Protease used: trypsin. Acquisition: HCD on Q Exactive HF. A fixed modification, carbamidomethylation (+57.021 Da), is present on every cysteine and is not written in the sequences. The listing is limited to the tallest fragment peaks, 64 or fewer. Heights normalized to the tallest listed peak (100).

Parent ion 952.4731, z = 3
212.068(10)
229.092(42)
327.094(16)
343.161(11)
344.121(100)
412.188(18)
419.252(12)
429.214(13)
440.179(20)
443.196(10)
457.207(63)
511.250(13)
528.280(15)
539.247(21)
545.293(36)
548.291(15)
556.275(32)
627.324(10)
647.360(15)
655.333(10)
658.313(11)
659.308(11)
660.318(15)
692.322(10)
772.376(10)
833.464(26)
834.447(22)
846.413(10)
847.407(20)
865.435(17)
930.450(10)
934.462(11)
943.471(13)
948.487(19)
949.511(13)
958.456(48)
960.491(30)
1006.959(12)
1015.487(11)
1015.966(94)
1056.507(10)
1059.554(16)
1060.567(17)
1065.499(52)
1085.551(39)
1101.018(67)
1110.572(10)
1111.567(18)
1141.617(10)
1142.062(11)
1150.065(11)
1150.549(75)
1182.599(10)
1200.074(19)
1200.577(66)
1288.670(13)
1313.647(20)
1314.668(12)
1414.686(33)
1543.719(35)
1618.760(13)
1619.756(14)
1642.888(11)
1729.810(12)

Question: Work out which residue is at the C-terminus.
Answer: It is arginine (R).

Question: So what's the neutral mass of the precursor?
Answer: 2854.397 Da. Working: subtract the proton mass 1.00728 from the m/z, then multiply by 3.

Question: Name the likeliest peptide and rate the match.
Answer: NNDLVVAVN(+0.98)GESVETLDHDSVVEMIR - 99%

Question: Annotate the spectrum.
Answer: 344.121 = b3, 1015.966 = y18++, 1150.549 = y21++, 1101.018 = y20++, 1200.577 = y10, 457.207 = b4, 1065.499 = y19++, 958.456 = y17++, 229.092 = b2, 1085.551 = y9, 1543.719 = y13, 1414.686 = y12, 556.275 = b5, 833.464 = y7, 539.247 = b5-NH3, 1313.647 = y11, 440.179 = b4-NH3, 948.487 = y8, 1200.074 = y22++, 865.435 = y15++, 327.094 = b3-NH3, 548.291 = y4, 647.360 = y5, 528.280 = a5, 1729.810 = y15, 1006.959 = y18-H2O++, 343.161 = internal NDL, 1142.062 = y21-NH3++, 655.333 = b6, 212.068 = b2-NH3, 1056.507 = y19-H2O++, 772.376 = y13++

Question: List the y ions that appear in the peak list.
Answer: y4, y5, y7, y8, y9, y10, y11, y12, y13, y15, y17, y18, y19, y20, y21 and y22.

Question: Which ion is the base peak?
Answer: The identity of the m/z 344.121 peak is b3: the first 3 residues (NND), charge 1+.

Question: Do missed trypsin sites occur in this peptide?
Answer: The peptide contains none.